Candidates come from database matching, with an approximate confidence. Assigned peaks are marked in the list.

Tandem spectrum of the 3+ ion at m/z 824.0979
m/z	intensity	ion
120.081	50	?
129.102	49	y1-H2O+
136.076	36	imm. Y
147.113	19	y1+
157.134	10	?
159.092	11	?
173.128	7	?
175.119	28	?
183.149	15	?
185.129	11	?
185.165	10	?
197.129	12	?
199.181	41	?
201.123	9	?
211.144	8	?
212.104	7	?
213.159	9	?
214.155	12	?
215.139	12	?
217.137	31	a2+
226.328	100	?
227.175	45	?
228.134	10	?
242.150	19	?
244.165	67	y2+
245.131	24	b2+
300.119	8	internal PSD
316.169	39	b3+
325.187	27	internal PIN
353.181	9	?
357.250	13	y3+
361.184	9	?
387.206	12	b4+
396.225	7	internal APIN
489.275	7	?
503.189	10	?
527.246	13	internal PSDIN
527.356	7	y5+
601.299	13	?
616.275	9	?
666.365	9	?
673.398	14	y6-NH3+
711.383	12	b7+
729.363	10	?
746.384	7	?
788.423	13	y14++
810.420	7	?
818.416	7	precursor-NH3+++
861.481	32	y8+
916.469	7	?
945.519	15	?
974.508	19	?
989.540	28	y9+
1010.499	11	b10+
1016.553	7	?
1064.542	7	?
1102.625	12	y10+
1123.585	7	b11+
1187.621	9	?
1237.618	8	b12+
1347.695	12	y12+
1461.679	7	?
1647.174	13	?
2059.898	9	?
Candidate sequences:
1) MLAAPINPSDINMIQGNYGLLPK	99%
Molecular formula: C110H180N28O32S2
Calculated mass: 2469.2760 Da
Error: -1.7 ppm
Cleavages seen: 15 of 22
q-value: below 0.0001
Protein match: Enoyl-[acyl-carrier-protein] reductase, mitochondrial (Mecr, Q9Z311)
Protein's organism: Rattus norvegicus
Measured neutral mass: 2469.272 Da

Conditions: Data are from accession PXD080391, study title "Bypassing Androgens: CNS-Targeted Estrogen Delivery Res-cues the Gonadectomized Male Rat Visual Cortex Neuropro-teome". Sample from Rattus norvegicus. Recorded for this sample: strain: Brown Norway; material: visual cortex; treatment: orchiectomy. The protein sample was treated with trypsin for digestion. The mass spectrometer was Orbitrap Exploris 480.